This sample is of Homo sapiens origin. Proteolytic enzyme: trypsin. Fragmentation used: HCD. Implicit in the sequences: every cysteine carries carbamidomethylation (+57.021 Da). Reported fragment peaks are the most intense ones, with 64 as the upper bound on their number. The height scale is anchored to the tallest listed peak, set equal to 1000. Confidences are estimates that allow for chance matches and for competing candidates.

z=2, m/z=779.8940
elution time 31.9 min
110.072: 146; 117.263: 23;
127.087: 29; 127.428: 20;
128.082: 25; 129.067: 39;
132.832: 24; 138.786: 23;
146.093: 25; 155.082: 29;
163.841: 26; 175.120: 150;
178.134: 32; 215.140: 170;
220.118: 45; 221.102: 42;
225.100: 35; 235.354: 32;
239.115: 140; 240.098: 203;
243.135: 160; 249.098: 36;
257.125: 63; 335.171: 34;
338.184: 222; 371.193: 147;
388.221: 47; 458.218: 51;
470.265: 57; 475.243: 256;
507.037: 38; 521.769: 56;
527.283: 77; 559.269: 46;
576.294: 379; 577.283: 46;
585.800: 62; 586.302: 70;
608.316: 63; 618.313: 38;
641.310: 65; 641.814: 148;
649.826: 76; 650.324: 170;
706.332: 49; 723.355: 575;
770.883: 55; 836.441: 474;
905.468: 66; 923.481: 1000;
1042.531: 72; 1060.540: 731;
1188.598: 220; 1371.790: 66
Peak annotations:
mz,ion
175.120,y1 +R
338.184,y2 +Y
475.243,y3 +H
576.294,y4 +T
923.481,y7 +SLF
1060.540,y8 +H
1188.598,y9 +Q
243.135,b2 +LE
371.193,b3 +Q
723.355,b6 +QHS
836.441,b7 +L
458.218,y3-NH3
559.269,y4-NH3
706.332,y5-NH3
905.468,y7-H2O
1042.531,y8-H2O
521.769,y8-H2O++
585.800,y9-H2O++
649.826,y10-H2O++
650.324,y10-NH3++
215.140,a2
770.883,precursor-H2O++
225.100,internal HS
239.115,internal TH
257.125,internal QQ
110.072,imm(H)
586.302,y9-H2O++ isotope
Assignment: LEQQHSLFTHYR [99%]
Modified residues: none
Molecular formula: C70H103N21O20
Monoisotopic mass: 1557.7688 Da
Explained intensity: 81%
Bond coverage: 10 of 11
Protein: Sphingomyelin phosphodiesterase 3 (SMPD3, Q9NY59)
Residues: 522-533
Neutral mass: 1557.773 Da
Order taken from the database: L1-E2